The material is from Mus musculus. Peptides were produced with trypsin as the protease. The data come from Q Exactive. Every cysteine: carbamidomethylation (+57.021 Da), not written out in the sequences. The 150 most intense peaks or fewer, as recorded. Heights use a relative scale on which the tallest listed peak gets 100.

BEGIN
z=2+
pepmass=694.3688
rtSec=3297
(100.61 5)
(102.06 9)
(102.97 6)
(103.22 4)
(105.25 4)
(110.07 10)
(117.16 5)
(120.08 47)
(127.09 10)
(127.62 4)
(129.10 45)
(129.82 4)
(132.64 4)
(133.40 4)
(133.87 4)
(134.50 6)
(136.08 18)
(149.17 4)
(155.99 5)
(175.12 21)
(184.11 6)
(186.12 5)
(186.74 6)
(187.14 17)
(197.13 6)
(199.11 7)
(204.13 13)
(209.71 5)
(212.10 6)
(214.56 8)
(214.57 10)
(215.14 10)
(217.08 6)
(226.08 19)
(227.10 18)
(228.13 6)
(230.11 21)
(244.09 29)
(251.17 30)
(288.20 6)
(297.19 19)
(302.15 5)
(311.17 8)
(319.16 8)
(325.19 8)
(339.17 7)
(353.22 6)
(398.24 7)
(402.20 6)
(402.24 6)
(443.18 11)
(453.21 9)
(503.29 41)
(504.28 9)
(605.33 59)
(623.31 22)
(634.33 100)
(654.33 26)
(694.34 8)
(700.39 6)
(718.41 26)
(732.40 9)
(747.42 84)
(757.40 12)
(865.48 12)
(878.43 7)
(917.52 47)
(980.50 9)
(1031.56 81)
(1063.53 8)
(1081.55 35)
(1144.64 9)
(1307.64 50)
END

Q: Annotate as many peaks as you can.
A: 175.12 [y1 +R]; 288.20 [y2 +L]; 402.24 [y3 +N]; 503.29 [y4 +T]; 634.33 [y5 +M]; 747.42 [y6 +L]; 917.52 [y7 +K[+42.0106]]; 1031.56 [y8 +N]; 244.09 [b2 +EN]; 226.08 [b2-H2O]; 339.17 [b3-H2O]; 453.21 [b4-H2O]; 623.31 [b5-H2O]; 102.06 [a1]; 228.13 [int(NL)]; 398.24 [int(LNK[+42.0106])]

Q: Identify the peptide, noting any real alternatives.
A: ENLNK[+42.0106]LMTNLR
Confidence: almost certain
Close rivals: none

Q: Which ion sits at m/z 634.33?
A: It is y5 at m/z 634.33: the last 5 residues (MTNLR), charge 1+.